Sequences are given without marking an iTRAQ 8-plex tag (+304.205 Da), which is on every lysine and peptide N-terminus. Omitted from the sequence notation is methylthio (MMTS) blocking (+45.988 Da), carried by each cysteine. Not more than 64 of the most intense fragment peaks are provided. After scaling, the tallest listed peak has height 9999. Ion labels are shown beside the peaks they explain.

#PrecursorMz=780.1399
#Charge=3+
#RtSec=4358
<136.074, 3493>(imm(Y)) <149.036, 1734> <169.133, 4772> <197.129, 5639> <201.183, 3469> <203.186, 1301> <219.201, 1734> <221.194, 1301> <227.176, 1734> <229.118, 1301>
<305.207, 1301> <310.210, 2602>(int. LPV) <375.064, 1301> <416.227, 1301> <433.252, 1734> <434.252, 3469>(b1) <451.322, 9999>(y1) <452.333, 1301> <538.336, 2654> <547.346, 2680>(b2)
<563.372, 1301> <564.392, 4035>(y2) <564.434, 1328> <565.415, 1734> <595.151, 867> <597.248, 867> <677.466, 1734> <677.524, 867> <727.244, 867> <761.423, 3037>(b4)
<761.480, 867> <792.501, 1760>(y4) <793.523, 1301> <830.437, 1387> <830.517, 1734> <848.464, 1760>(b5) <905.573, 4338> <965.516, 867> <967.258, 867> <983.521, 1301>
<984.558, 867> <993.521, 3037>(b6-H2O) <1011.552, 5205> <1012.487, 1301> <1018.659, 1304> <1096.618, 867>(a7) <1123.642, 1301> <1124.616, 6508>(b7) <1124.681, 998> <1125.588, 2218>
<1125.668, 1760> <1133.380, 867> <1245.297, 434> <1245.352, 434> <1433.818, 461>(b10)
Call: EIVDSYLPVILDIIK - 99%
Modifications: only the fixed ones | Bond coverage: 9 of 14 | Protein: Prosaposin (PSAP, P07602) | Location: 108-122 | Precursor neutral mass: 2337.398 Da | Residues whose order the peaks leave open: V3-D4, Y6-L7, P8-I10, D12-I13

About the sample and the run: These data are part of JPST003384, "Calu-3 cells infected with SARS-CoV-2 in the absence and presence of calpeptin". The sample is from Homo sapiens. Digest: trypsin. Mass spectrometer used: TripleTOF 5600.